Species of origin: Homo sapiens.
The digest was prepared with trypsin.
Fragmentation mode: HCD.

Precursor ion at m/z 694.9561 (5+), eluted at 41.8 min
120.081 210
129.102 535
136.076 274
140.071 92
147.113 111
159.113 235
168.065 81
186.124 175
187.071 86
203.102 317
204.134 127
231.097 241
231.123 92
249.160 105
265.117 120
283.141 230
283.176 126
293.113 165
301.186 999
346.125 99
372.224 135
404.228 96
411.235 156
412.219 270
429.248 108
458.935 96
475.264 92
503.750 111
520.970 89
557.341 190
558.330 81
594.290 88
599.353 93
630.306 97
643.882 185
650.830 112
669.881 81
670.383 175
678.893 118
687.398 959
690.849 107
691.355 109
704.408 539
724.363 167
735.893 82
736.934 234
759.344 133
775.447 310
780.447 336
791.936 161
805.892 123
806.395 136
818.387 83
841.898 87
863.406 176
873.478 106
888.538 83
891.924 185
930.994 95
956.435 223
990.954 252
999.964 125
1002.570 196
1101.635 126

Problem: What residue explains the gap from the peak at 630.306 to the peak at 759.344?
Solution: Gap 129.038: glutamate (E), residue mass 129.043.

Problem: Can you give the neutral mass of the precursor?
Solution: Applying (m/z − 1.00728) × 5 yields 3469.744 Da.

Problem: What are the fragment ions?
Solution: 147.11: y1 | 204.13: y2 | 301.19: y3 | 429.25: y4 | 557.34: y5 | 704.41: y6 | 775.45: y7 | 888.54: y8 | 1002.57: y9 | 1101.64: y10 | 643.88: y12++ | 687.40: y13++ | 736.93: y14++ | 780.45: y15++ | 873.48: y17++ | 930.99: y18++ | 231.10: b2 | 346.13: b3 | 630.31: b6 | 759.34: b7 | 594.29: b10++ | 650.83: b11++ | 724.36: b12++ | 805.89: b13++ | 863.41: b14++ | 891.92: b15++ | 956.44: b16++ | 999.96: b17++ | 129.10: y1-H2O | 186.12: y2-H2O | 283.18: y3-H2O | 411.24: y4-H2O | 412.22: y4-NH3 | 678.89: y13-NH3++ | 503.75: b9-H2O++ | 990.95: b17-H2O++ | 203.10: a2 | 691.36: parent-H2O^5 | 187.07: int(GE) | 283.14: int(QPG) | 372.22: int(VSGK) | 404.23: int(FKQ) | 475.26: int(AFKQ) | 120.08: imm. F | 136.08: imm. Y | 806.40: b13++ isotope

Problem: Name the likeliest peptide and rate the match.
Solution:
1. TEDGKVEKHYLFYDGESVSGKVNLAFKQPGK, probability 99%

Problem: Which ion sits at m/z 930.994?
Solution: m/z 930.994 represents y18++, namely the last 18 residues (DGESVSGKVNLAFKQPGK), charge 2+.

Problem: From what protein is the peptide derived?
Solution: Vacuolar protein sorting-associated protein 26A (VPS26A, O75436), residues 31 to 61.

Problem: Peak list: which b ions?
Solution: b2, b3, b6, b7, b10, b11, b12, b13, b14, b15, b16 and b17.

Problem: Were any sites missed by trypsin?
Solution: Cleavage did not occur after K5, K8, K21 and K27; the total is 4.